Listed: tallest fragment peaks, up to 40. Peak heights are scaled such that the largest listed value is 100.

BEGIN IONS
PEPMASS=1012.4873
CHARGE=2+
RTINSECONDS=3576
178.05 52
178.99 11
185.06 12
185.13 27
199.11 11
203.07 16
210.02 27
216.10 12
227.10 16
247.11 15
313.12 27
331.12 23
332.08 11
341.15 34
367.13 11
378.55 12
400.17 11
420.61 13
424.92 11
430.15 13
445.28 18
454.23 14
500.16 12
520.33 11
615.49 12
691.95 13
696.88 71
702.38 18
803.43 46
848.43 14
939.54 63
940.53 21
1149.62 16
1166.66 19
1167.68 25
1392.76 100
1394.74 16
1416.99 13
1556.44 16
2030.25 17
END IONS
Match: DSQADDPENIK(+8.01)TQELFR(+10.01) [99%]
Formula: C72[13C]12H132N18[15N]6O33
Monoisotopic mass: 2022.9613 Da
Error: -0.6 ppm
Intensity explained: 61%
Taxon: Homo sapiens
Order not fixed by the main ion series: D1-S2, A4-D6, P7-E8, N9-I10, Q13-E14, L15-F16
Annotated peaks: y1 = 185.13, y3 = 445.28, y5 = 702.38, y6 = 803.43, y7 = 939.54, y9 = 1166.66, y11 = 1392.76, y11^2+ = 696.88, b2 = 203.07, b3 = 331.12, b2-H2O = 185.06, b3-H2O = 313.12, b5-NH3 = 500.16, internal-PE-CO = 199.11, internal-SQ = 216.10, internal-PE = 227.10, internal-PEN = 341.15, internal-QADD = 430.15, internal-PENI = 454.23

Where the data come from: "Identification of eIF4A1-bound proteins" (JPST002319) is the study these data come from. Taxonomy: Homo sapiens. Sample details: strain: HEK293; material: cells; extract: streptavidin pulldown; silac mix: light naive cells vs heavy SBP-tagged eIF4A1-expressing cells. Proteolysis: trypsin. The spectra were recorded on Q Exactive.